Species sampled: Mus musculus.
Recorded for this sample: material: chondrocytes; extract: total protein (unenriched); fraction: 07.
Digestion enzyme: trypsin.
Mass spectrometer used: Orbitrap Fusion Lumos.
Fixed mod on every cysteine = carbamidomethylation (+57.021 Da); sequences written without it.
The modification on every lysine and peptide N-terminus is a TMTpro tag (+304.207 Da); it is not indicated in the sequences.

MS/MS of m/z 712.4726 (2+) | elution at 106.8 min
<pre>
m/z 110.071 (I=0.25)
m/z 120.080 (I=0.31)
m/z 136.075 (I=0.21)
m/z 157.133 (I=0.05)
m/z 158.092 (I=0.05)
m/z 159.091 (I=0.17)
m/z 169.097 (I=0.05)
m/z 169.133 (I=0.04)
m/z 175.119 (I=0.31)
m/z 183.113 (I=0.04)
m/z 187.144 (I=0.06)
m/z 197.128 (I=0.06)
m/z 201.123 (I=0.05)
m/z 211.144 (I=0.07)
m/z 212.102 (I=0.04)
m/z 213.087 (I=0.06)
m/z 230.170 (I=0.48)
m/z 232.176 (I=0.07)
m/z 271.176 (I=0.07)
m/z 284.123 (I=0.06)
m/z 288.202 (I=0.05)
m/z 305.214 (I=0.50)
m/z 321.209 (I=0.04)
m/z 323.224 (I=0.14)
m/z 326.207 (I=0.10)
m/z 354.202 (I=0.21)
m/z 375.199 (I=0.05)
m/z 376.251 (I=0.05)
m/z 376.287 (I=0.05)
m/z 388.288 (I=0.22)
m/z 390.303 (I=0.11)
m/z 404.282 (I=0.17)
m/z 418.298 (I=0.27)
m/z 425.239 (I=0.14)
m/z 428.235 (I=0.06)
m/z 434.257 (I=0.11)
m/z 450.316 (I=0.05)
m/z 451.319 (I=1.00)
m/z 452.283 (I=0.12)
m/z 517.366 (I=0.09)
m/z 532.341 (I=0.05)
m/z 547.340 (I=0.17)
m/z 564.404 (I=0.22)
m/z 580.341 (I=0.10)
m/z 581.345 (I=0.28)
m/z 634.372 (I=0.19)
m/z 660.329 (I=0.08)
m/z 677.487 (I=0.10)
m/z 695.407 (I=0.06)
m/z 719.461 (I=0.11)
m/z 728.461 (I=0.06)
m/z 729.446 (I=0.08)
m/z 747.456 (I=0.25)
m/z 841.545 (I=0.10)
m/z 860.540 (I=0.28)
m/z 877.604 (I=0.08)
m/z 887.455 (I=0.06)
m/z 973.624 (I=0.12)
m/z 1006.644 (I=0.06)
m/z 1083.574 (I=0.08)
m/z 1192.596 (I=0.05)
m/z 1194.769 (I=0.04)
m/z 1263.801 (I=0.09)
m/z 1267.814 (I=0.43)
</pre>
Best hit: LESLILK - confident
Modifications: only the fixed ones
Error: -0.0 ppm
Matched intensity: 39%
Cleavages seen: 6 of 6
Measured neutral mass: 1422.931 Da
Residues the ladder does not order: none
Annotated peaks: cleaved tag 305.214, a1 390.303, b1 418.298, y1 451.319, b2 547.340, y2 564.404, b3 634.372, y3 677.487, a4 719.461, b4-H2O 729.446, b4 747.456, b5 860.540, y5 877.604, b6 973.624, y6 1006.644